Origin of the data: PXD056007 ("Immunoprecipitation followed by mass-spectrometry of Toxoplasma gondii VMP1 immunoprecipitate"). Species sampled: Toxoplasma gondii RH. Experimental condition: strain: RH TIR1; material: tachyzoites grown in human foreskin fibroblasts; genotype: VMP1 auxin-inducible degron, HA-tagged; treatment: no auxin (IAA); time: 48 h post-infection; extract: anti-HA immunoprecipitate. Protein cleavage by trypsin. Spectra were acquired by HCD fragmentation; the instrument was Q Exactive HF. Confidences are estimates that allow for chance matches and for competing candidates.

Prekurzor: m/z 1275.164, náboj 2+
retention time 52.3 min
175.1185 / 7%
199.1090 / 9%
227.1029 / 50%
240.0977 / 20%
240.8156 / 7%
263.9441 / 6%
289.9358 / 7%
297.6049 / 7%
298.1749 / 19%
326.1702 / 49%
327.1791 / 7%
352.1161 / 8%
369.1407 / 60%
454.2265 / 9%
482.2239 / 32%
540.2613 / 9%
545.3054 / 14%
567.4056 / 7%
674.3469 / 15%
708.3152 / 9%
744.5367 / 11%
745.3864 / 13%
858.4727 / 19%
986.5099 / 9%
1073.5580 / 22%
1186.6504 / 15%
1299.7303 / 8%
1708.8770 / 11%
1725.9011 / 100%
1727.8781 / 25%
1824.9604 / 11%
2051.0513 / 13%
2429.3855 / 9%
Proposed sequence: QQELPEVPEAELLSQLAEEQLR (prob. 99%)
Mods: none
Molecular formula: C110H181N29O40
Backbone bonds with an ion: 12 of 21
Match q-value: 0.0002
From protein: Rhoptry kinase family protein ROP11 (Incomplete catalytic triad) (BN1205_068600, B9Q8A9)
Protein's organism: Toxoplasma gondii
Measured neutral mass: 2548.313 Da
Order not fixed by the main ion series: Q1-L4, P5-E6, P8-E11, E19-L21
Fragment assignments:
ion	m/z
y(1)	175.1185
y(4)	545.3054
y(5)	674.3469
y(6)	745.3864
y(7)	858.4727
y(8)	986.5099
y(9)	1073.5580
y(10)	1186.6504
y(11)	1299.7303
y(15)	1725.9011
y(16)	1824.9604
y(18)	2051.0513
y(15)-17	1708.8770
b(2)-17	240.0977
b(3)-17	369.1407
b(4)-17	482.2239
b(6)-17	708.3152
internal PE-28	199.1090
internal PE	227.1029
internal PEV	326.1702